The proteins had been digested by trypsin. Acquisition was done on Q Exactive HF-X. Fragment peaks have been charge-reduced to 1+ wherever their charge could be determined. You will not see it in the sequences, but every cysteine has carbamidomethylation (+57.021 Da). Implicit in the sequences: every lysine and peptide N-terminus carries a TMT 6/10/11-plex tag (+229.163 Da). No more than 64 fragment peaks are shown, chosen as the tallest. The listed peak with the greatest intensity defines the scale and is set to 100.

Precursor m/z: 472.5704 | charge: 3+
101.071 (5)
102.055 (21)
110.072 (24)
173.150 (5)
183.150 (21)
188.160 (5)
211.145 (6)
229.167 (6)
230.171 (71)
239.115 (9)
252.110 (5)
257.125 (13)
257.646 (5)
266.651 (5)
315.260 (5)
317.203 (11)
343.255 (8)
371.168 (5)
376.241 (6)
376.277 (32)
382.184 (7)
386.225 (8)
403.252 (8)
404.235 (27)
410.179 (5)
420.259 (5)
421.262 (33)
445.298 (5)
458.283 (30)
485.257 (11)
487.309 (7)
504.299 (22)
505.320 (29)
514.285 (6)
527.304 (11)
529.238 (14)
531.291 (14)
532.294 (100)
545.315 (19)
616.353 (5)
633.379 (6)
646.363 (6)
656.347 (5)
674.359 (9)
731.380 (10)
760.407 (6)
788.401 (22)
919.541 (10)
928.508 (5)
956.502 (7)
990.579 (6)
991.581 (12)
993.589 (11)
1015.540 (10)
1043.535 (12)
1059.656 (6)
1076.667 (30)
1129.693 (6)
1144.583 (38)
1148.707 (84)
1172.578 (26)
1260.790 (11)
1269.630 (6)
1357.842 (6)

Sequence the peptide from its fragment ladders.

Given a precursor m/z of 472.5704 and a charge of 3+, the neutral mass equals 1414.689 Da.

From the C-terminus, the y series, with water plus one proton (19.018) as its origin:
y2 257.125: +238.107 = possibly H + T (order not shown)
y3 371.168: +114.043 = N
y5 529.238: +158.070 = possibly A + S, or G + T (order not shown)
Final y -> MH+: 886.46 = a gap of unknown composition

b series, read from the N-terminus, starting from a proton (1.007):
b1 343.255: +342.248 = L/I with the terminal +229.16
b2 458.283: +115.028 = D
b3 545.315: +87.032 = S
b4 674.359: +129.044 = E
b5 731.380: +57.021 = G
b6 788.401: +57.021 = G

Across the two ladders, b 788.401 to the complement of y 529.238: 99.06 = V

These singly charged ions give only part of the sequence: LDSEGGV(158.070 Da)N(238.107 Da). Mass does not tell L from I, so L stands for either.

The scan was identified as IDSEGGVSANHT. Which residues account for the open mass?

SA weighs 158.069, for the gap of 158.070.
HT weighs 238.107, for the gap of 238.107.
The peptide's calculated mass is 1414.689 Da.

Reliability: very strong
Interpreted peaks:
257.125: y2
371.168: y3
529.238: y5
343.255: b1
458.283: b2
545.315: b3
674.359: b4
731.380: b5
788.401: b6
102.055: y1-H2O
239.115: y2-H2O
527.304: b3-H2O
656.347: b4-H2O
315.260: a1
646.363: a4
760.407: a6
410.179: internal SANH
110.072: imm(H)
230.171: whole tag